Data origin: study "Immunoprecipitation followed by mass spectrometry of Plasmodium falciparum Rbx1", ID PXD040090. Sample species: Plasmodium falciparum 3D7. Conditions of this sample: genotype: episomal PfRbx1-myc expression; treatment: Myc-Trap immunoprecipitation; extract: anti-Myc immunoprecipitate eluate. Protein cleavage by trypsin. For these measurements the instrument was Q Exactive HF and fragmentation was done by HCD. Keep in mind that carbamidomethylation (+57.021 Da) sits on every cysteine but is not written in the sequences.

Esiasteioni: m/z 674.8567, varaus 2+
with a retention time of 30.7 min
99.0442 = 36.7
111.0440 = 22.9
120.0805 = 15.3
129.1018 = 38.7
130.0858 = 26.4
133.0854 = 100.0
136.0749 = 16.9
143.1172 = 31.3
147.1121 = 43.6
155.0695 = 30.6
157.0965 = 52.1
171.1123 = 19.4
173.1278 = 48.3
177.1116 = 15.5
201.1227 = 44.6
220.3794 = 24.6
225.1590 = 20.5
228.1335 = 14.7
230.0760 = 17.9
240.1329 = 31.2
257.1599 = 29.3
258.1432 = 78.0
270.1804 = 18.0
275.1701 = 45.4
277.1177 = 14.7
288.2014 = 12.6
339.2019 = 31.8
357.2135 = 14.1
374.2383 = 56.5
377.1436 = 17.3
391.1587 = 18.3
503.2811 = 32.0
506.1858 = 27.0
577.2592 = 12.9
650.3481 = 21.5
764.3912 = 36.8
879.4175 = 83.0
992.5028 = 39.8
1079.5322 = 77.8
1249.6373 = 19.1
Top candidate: VGLSLDNFEVQK 99%
Molecular formula: C60H97N15O20; Precursor mass error: -3.4 ppm; Share of listed intensity explained: 76%; Backbone bonds with an ion: 11 of 11; From protein: Tetratricopeptide repeat protein, putative (PF3D7_1241900, Q8I510); Residues: 649-660; Measured neutral mass: 1347.699 Da; Residues whose order the peaks leave open: none
Peak annotations: y1 147.1121 | y2 275.1701 | y3 374.2383 | y4 503.2811 | y5 650.3481 | y6 764.3912 | y7 879.4175 | y8 992.5028 | y9 1079.5322 | y11 1249.6373 | b2 157.0965 | b3 270.1804 | b4 357.2135 | y1-NH3 130.0858 | y2-H2O 257.1599 | y2-NH3 258.1432 | b4-H2O 339.2019 | a2 129.1018 | GL-CO internal 143.1172 | GL internal 171.1123 | LS-CO internal 173.1278 | LS internal 201.1227 | VQ internal 228.1335 | DN internal 230.0760 | FE internal 277.1177 | DNF internal 377.1436 | NFE internal 391.1587 | DNFE internal 506.1858 | imm F 120.0805